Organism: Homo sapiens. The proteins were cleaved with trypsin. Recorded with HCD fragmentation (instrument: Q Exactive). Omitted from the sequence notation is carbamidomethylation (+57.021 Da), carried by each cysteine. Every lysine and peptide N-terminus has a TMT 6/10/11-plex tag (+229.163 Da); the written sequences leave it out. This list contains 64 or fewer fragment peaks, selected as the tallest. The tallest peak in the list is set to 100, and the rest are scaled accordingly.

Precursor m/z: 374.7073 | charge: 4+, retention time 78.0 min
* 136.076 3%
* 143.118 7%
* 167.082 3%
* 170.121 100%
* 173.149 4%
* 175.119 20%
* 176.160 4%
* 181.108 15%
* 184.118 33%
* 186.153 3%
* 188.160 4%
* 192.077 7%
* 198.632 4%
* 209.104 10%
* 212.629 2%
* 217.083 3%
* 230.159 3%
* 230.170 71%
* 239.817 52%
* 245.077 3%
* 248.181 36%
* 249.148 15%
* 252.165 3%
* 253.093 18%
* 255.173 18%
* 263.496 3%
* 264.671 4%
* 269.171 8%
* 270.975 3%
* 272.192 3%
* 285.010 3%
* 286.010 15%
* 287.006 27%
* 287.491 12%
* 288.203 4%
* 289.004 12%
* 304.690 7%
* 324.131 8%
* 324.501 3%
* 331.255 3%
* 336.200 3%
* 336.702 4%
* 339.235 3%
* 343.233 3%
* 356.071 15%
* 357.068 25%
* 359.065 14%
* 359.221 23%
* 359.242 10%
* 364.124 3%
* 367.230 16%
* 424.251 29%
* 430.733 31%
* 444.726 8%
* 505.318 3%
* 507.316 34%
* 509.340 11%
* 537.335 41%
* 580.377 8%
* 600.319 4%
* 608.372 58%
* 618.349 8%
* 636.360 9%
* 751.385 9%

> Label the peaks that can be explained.
507.316 -> y2 +MK, 636.360 -> y3 +E, 751.385 -> y4 +D, 444.726 -> y5²⁺ +H, 367.230 -> b1 +H, 184.118 -> b1²⁺, 424.251 -> b2 +G, 212.629 -> b2²⁺, 537.335 -> b3 +L, 269.171 -> b3²⁺, 608.372 -> b4 +A, 304.690 -> b4²⁺, 249.148 -> b5³⁺ +H, 430.733 -> b6²⁺ +D, 287.491 -> b6³⁺, 618.349 -> y3-H2O, 339.235 -> a1, 509.340 -> a3, 580.377 -> a4, 324.131 -> AHD internal, 230.170 -> whole tag

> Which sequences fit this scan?
HGLAHDEMK (prob. 0.99)

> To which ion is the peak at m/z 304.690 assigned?
The identity of the m/z 304.690 peak is b4²⁺: the first 4 residues (HGLA), charge 2+.

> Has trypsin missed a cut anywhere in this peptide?
None.

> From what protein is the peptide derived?
Thyroid hormone receptor-associated protein 3 (THRAP3, Q9Y2W1), residues 689 to 697.

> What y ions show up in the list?
y2, y3, y4 and y5.